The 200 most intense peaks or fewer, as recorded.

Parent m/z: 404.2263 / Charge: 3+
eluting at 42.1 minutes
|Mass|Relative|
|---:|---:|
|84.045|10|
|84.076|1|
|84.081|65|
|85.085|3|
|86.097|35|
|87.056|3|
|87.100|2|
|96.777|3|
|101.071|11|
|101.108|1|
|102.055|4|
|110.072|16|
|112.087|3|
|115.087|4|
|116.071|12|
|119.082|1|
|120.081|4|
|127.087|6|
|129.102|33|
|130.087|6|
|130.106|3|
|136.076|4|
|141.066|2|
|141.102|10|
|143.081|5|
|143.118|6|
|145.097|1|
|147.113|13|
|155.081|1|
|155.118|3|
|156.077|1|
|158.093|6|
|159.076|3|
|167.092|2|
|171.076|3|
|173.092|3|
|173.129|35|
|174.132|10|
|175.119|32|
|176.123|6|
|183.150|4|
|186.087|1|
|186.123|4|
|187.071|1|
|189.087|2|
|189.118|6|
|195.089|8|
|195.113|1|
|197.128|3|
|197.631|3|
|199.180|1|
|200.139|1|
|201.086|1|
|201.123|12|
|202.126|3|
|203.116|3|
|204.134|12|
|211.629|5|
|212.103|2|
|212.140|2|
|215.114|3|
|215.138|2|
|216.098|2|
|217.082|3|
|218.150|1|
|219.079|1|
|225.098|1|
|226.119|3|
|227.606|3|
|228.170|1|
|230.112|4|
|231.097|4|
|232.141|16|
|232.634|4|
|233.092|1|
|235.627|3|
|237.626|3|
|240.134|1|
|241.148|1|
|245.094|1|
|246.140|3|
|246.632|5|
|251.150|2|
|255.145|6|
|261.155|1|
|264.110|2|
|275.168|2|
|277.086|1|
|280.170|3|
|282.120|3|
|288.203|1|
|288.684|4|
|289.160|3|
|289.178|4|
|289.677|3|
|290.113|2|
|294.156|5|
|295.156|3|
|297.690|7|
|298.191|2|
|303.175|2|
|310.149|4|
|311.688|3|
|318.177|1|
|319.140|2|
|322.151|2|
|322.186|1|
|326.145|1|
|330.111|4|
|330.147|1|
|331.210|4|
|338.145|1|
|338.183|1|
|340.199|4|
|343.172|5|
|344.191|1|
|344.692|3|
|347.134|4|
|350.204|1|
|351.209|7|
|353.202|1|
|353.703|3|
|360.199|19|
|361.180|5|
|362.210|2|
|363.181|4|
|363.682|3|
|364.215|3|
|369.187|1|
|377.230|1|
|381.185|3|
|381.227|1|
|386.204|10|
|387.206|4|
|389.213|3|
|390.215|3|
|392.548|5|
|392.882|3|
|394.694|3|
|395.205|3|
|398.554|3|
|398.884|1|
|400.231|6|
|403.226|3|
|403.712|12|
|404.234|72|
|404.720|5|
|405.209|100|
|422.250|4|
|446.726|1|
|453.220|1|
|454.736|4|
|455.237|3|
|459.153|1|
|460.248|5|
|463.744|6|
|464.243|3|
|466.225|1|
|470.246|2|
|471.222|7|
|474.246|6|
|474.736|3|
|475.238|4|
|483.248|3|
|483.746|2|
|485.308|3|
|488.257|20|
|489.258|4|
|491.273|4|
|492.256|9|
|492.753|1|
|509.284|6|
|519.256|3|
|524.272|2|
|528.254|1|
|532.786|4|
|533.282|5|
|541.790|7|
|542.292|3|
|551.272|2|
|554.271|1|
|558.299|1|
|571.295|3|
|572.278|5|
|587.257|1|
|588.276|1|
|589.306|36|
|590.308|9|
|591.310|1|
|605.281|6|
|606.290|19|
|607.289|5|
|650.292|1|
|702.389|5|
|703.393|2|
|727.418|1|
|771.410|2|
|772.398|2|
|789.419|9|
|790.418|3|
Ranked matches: {"KVGHSLTQQGR": "near certain"}
Modified residues: none; Formula: C50H87N19O16; Theoretical neutral mass: 1209.6578 Da; Mass error: -0.6 ppm; Matched intensity: 39%; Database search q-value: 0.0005; Order taken from the database: none
Fragment ions:
imm. Q-NH3 84.045
imm. K-NH3 84.081
imm. K-NH3 13C 85.085
imm. L/I 86.097
imm. L/I 13C 87.100
imm. Q 101.071
a1 101.108
imm. H 110.072
imm. R-NH3 112.087
y1-NH3 158.093
y1 175.119
y1 13C 176.123
b4-NH3^2 203.116
b4^2 211.629
y2-NH3 215.114
b2 228.170
y2 232.141
b5-H2O^2 246.140
b5-NH3^2 246.632
b5^2 255.145
internal-GHS-H2O 264.110
internal-GHS 282.120
internal-VGH 294.156
b6-NH3^2 303.175
b6^2 311.688
internal-HSL 338.183
y3-NH3 343.172
b7-H2O^2 353.202
y3 360.199
b7^2 362.210
internal-GHSL 395.205
precursor-NH3^3 398.554
b4 422.250
y8-H2O^2 454.736
y8-H2O^2 13C 455.237
y8^2 463.744
y8^2 13C 464.243
y4-H2O 470.246
y9-H2O^2 483.248
y9-H2O^2 13C 483.746
y4 488.257
y4 13C 489.258
b5-H2O 491.273
y9^2 492.256
y9^2 13C 492.753
b5 509.284
y10-H2O^2 532.786
y10^2 541.790
y10^2 13C 542.292
y5-H2O 571.295
y5-NH3 572.278
y5 589.306
y5 13C 590.308
y5 13C2 591.310
y6 702.389
y6 13C 703.393
y7-H2O 771.410
y7-NH3 772.398
y7 789.419
y7 13C 790.418

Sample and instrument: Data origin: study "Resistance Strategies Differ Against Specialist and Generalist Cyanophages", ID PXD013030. The sample: organism: Synechococcus; treatment: cyanophage infection. Protein cleavage by trypsin. Instrument: Q Exactive (fragmentation by HCD).